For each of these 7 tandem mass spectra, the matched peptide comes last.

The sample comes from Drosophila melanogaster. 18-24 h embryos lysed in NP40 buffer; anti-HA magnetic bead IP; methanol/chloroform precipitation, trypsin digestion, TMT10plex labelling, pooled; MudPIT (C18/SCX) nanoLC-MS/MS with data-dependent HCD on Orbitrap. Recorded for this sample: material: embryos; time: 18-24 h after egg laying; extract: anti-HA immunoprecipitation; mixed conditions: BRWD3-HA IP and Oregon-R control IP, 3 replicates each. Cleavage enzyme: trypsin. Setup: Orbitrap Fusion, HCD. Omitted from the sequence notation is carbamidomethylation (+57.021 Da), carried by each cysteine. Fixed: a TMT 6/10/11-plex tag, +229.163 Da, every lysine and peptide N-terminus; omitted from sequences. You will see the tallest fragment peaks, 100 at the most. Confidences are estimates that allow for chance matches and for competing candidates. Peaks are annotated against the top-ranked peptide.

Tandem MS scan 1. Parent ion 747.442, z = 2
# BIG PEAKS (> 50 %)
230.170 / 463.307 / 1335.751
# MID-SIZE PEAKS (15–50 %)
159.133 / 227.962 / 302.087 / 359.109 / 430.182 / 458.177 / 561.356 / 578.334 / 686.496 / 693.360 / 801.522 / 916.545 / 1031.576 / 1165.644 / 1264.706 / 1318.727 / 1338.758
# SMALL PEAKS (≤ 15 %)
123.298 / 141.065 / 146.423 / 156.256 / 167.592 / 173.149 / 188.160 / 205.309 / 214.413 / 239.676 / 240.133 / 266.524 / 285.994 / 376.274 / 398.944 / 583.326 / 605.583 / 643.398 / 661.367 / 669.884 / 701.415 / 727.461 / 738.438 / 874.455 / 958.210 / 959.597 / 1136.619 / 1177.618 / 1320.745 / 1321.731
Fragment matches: 376.274 = y1 | 463.307 = y2 | 578.334 = y3 | 693.360 = y4 | 1165.644 = y6 | 583.326 = y6^2 | 686.496 = b2 | 801.522 = b3 | 916.545 = b4 | 1031.576 = b5 | 738.438 = precursor-H2O^2 | 230.170 = tag ion
Top candidate: VKDDDSK
Match confidence: 0.99
Elemental formula: C56[13C]12H115N12[15N]3O21 | Backbone bonds with an ion: 6 of 6 | Observed mass: 1492.869 Da

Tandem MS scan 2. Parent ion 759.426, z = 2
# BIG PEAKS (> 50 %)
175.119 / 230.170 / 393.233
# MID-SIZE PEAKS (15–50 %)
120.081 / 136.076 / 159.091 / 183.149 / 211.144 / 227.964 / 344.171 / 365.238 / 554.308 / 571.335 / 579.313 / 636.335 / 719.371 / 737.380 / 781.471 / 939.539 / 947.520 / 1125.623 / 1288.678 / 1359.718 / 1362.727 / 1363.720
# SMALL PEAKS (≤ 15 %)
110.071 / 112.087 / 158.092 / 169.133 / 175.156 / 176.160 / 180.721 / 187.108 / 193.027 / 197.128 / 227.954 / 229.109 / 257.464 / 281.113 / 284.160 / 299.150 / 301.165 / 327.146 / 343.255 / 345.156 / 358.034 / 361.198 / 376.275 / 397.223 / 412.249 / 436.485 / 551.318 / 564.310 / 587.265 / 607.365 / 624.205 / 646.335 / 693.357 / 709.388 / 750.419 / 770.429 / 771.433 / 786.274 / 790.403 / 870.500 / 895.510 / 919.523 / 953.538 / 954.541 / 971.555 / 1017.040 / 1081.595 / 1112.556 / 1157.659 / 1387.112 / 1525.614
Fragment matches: 175.119 = y1 | 361.198 = y2 | 571.335 = y4 | 781.471 = y6 | 939.539 = y8 | 1125.623 = y9 | 393.233 = b1 | 579.313 = b2 | 636.335 = b3 | 737.380 = b4 | 947.520 = b6 | 1157.659 = b8 | 158.092 = y1-NH3 | 344.171 = y2-NH3 | 554.308 = y4-NH3 | 719.371 = b4-H2O | 365.238 = a1 | 551.318 = a2 | 709.388 = a4 | 919.523 = a6 | 750.419 = precursor-H2O^2 | 183.149 = internal-PI-CO | 211.144 = internal-PI | 327.146 = internal-WGT-H2O | 345.156 = internal-WGT | 397.223 = internal-PIW | 607.365 = internal-PIPIW | 112.087 = immonium R-NH3 | 136.076 = immonium Y | 159.091 = immonium W | 230.170 = tag ion
Top candidate: YWGTPIPIWR
Match confidence: 0.99
Elemental formula: C73[13C]4H109N16[15N]O15 | Backbone bonds with an ion: 7 of 9 | Protein match: Isoleucine--tRNA ligase, cytoplasmic (IleRS, Q8MSW0) | Location: 471-480 | Observed mass: 1516.837 Da

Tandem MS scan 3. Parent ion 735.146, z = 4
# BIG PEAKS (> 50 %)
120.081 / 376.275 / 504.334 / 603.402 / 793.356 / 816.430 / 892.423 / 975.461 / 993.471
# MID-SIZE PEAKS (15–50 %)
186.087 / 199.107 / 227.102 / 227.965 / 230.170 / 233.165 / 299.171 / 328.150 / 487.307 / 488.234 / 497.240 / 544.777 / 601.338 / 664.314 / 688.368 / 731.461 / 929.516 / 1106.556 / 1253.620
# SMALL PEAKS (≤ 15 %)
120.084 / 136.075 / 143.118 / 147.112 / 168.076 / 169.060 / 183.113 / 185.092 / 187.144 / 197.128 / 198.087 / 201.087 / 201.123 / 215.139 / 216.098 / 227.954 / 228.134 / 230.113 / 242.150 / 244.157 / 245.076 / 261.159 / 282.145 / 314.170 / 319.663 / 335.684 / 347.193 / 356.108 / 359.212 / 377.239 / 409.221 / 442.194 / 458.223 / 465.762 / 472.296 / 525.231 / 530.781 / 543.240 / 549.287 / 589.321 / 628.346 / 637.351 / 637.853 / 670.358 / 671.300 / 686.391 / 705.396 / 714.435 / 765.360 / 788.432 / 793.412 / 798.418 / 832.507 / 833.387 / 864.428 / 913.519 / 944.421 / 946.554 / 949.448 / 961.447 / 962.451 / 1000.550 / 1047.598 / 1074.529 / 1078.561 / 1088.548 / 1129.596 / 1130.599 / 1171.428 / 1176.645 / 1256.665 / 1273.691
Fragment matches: 376.275 = y1 | 504.334 = y2 | 603.402 = y3 | 731.461 = y4 | 832.507 = y5 | 946.554 = y6 | 1047.598 = y7 | 1176.645 = y8 | 1273.691 = y9 | 637.351 = y9^2 | 377.239 = b1 | 549.287 = b3 | 664.314 = b4 | 793.356 = b5 | 892.423 = b6 | 993.471 = b7 | 1106.556 = b8 | 1253.620 = b9 | 487.307 = y2-NH3 | 244.157 = y2-NH3^2 | 714.435 = y4-NH3 | 929.516 = y6-NH3 | 1256.665 = y9-NH3 | 628.346 = y9-H2O^2 | 975.461 = b7-H2O | 1088.548 = b8-H2O | 765.360 = a5 | 864.428 = a6 | 1078.561 = a8 | 183.113 = internal-VT-H2O | 186.087 = internal-QG | 187.144 = internal-TI-CO | 197.128 = internal-TI-H2O | 198.087 = internal-TN-H2O | 199.107 = internal-PE-CO | 201.123 = internal-VT | 215.139 = internal-TI | 216.098 = internal-TN | 227.102 = internal-PE | 228.134 = internal-QV | 230.113 = internal-TQ | 233.165 = internal-IF-CO | 242.150 = internal-IQ | 245.076 = internal-DE | 261.159 = internal-IF | 299.171 = internal-IQG | 328.150 = internal-PET | 442.194 = internal-PETN | 543.240 = internal-PETNT | 671.300 = internal-PETNTQ | 120.081 = immonium F | 230.170 = tag ion | 637.853 = y9^2 M+1
Top candidate: FGDDEVTIFIQGLPETNTQVQK
Match confidence: 0.99
Elemental formula: C126[13C]8H211N29[15N]2O42 | Backbone bonds with an ion: 17 of 21 | Observed mass: 2936.555 Da

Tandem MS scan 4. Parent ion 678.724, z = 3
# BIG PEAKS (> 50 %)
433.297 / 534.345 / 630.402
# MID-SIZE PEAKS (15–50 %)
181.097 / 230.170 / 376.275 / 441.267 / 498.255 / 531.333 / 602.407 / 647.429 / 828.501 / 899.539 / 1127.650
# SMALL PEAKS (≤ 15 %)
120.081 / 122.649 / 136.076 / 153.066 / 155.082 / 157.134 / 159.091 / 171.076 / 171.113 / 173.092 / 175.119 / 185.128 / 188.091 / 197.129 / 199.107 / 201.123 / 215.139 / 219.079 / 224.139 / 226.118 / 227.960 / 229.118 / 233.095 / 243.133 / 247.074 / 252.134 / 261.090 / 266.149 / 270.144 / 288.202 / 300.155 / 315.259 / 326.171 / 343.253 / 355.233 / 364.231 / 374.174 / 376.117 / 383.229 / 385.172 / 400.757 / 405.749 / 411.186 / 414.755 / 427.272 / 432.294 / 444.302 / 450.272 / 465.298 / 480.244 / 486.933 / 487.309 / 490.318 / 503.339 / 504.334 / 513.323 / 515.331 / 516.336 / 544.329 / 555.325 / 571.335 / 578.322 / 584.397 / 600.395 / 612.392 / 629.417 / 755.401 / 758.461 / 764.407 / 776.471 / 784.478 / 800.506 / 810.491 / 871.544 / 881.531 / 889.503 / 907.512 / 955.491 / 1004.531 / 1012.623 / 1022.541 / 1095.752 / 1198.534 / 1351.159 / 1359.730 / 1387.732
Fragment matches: 376.275 = y1 | 433.297 = y2 | 534.345 = y3 | 647.429 = y4 | 776.471 = y5 | 907.512 = y6 | 1022.541 = y7 | 343.253 = b1 | 444.302 = b2 | 531.333 = b3 | 630.402 = b4 | 828.501 = b6 | 899.539 = b7 | 1012.623 = b8 | 1127.650 = b9 | 1387.732 = b11 | 516.336 = y3-H2O | 629.417 = y4-H2O | 758.461 = y5-H2O | 889.503 = y6-H2O | 1004.531 = y7-H2O | 513.323 = b3-H2O | 612.392 = b4-H2O | 810.491 = b6-H2O | 881.531 = b7-H2O | 315.259 = a1 | 503.339 = a3 | 602.407 = a4 | 800.506 = a6 | 871.544 = a7 | 1359.730 = a11 | 155.082 = internal-TA-H2O | 157.134 = internal-AL-CO | 171.113 = internal-PT-CO | 173.092 = internal-TA | 181.097 = internal-PT-H2O | 185.128 = internal-AL | 197.129 = internal-VP | 199.107 = internal-PT | 201.123 = internal-LD-CO | 215.139 = internal-LT | 219.079 = internal-DM-CO | 229.118 = internal-LD | 233.095 = internal-ME-CO | 243.133 = internal-EL | 247.074 = internal-DM | 252.134 = internal-PTA-H2O | 261.090 = internal-ME | 270.144 = internal-PTA | 300.155 = internal-ALD | 374.174 = internal-MEL | 376.117 = internal-DME | 383.229 = internal-PTAL | 498.255 = internal-PTALD | 230.170 = tag ion
Top candidate: LTSVPTALDMELTGK
Match confidence: 0.99
Elemental formula: C84[13C]8H158N18[15N]2O28S | Backbone bonds with an ion: 13 of 14 | Protein match: Trifunctional enzyme subunit alpha, mitochondrial (Mtpalpha, Q9V397) | Location: 202-216 | Observed mass: 2033.150 Da

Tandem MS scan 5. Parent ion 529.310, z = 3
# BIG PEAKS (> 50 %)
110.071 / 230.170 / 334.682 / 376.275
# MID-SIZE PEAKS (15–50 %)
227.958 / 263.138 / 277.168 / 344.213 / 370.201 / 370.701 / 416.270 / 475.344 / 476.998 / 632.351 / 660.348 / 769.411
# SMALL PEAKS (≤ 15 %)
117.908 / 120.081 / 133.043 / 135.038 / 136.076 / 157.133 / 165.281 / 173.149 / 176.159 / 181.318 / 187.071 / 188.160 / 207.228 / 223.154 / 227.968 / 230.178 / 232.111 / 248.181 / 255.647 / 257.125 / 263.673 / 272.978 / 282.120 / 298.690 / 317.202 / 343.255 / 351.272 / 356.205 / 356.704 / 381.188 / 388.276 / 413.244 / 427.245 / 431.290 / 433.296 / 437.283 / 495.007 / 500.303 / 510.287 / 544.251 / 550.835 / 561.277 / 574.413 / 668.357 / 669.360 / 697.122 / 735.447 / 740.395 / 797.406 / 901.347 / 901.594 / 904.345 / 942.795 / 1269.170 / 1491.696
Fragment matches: 376.275 = y1 | 475.344 = y2 | 574.413 = y3 | 317.202 = b1 | 416.270 = b2 | 277.168 = b3^2 | 668.357 = b4 | 334.682 = b4^2 | 370.201 = b5^2 | 388.276 = a2 | 110.071 = immonium H | 133.043 = immonium C(cam) | 230.170 = tag ion
Top candidate: SVHDALCVVK
Match confidence: 0.99
Elemental formula: C64[13C]8H122N16[15N]2O19S | Backbone bonds with an ion: 8 of 9 | Protein match: T-complex protein 1 subunit alpha (CCT1, P12613) | Location: 394-403 | Observed mass: 1584.908 Da

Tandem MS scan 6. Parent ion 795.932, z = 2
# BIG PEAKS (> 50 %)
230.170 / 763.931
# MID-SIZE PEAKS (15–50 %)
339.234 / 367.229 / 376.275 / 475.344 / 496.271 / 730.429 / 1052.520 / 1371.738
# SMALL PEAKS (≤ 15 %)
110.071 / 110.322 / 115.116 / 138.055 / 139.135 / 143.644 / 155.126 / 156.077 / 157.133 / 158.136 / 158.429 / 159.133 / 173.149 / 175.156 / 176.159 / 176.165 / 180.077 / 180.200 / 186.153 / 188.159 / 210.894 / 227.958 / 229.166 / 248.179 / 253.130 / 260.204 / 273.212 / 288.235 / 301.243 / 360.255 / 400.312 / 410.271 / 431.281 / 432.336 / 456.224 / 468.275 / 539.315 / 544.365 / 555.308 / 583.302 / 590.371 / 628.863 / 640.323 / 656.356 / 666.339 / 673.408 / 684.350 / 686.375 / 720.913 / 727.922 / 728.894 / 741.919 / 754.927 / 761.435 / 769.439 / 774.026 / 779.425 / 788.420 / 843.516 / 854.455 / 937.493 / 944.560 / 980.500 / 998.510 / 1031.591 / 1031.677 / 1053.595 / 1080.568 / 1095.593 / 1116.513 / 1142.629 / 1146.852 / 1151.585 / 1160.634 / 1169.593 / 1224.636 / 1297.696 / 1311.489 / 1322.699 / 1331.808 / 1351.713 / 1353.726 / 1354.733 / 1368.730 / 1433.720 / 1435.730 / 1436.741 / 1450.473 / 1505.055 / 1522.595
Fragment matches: 376.275 = y1 | 475.344 = y2 | 590.371 = y3 | 1095.593 = y8 | 1224.636 = y9 | 367.229 = b1 | 496.271 = b2 | 583.302 = b3 | 684.350 = b4 | 854.455 = b6 | 1116.513 = b8 | 673.408 = y4-CH4SO | 730.429 = y5-CH4SO | 843.516 = y6-CH4SO | 944.560 = y7-CH4SO | 1031.591 = y8-CH4SO | 1160.634 = y9-CH4SO | 666.339 = b4-H2O | 779.425 = b5-H2O | 937.493 = b7-CH4SO | 1052.520 = b8-CH4SO | 1151.585 = b9-CH4SO | 339.234 = a1 | 468.275 = a2 | 555.308 = a3 | 656.356 = a4 | 763.931 = precursor-CH4SO^2 | 110.071 = immonium H | 230.170 = tag ion
Top candidate: HESTLGM(ox)DVK
Match confidence: 0.99
Elemental formula: C62[13C]8H117N15[15N]2O22S | Backbone bonds with an ion: 8 of 9 | Observed mass: 1589.849 Da

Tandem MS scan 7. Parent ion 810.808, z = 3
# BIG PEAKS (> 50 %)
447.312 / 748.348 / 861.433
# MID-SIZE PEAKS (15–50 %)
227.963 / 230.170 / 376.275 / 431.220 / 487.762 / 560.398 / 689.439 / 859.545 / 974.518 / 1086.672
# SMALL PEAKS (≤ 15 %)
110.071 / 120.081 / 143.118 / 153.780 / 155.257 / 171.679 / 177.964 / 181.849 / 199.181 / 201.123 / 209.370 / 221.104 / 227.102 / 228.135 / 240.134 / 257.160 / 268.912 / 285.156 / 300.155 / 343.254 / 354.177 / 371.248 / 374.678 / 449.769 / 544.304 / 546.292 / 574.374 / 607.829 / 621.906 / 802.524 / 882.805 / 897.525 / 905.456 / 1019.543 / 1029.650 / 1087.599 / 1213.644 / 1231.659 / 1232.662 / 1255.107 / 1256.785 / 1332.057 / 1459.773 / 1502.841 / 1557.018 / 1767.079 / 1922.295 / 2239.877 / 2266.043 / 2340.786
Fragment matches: 376.275 = y1 | 447.312 = y2 | 560.398 = y3 | 689.439 = y4 | 802.524 = y5 | 859.545 = y6 | 1029.650 = y8 | 1086.672 = y9 | 1256.785 = y11 | 546.292 = b3 | 748.348 = b5 | 861.433 = b6 | 974.518 = b7 | 1087.599 = b8 | 1231.659 = b10 | 1213.644 = b10-H2O | 201.123 = internal-LS | 228.135 = internal-GLG | 285.156 = internal-GLGG | 300.155 = internal-GLE | 230.170 = tag ion | 1232.662 = b10 M+1
Top candidate: MANSDILLSGLGGLGLEIAK
Match confidence: 0.99
Elemental formula: C102[13C]8H190N24[15N]2O32S | Backbone bonds with an ion: 15 of 19 | Protein match: E1 ubiquitin-activating enzyme (Uba1, Q8T0L3) | Location: 215-234 | Observed mass: 2429.402 Da